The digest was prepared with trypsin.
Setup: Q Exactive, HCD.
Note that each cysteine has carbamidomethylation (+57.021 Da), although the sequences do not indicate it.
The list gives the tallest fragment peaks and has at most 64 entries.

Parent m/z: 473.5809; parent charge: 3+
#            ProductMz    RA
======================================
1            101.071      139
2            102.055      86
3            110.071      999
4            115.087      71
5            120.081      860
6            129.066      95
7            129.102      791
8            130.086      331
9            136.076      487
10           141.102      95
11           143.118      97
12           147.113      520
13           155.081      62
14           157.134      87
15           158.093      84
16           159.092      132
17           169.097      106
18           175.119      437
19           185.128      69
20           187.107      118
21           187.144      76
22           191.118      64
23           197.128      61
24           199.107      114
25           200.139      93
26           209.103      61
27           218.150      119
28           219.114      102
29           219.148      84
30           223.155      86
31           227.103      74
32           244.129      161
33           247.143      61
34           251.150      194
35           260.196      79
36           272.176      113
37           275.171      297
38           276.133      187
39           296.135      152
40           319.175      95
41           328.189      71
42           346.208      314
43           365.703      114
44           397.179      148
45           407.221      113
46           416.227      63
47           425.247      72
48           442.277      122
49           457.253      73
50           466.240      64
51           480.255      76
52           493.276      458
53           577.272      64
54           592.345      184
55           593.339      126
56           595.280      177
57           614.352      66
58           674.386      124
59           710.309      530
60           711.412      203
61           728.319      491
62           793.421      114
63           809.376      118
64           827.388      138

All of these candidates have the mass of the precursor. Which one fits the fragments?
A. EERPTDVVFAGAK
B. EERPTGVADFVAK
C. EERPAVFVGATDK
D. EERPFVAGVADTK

Answer: A

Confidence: very strong
Ions assigned:
y1 147.113
y2 218.150
y3 275.171
y4 346.208
y5 493.276
y5++ 247.143
y6 592.345
b6 728.319
b7 827.388
y1-H2O 129.102
y1-NH3 130.086
y2-H2O 200.139
y7-NH3 674.386
b3-H2O 397.179
b5-H2O 595.280
b6-H2O 710.309
b7-H2O 809.376
a1 102.055
int. AG-CO 101.071
int. AG 129.066
int. FA-CO 191.118
int. PT 199.107
int. FA 219.114
int. FAG 276.133
imm(F) 120.081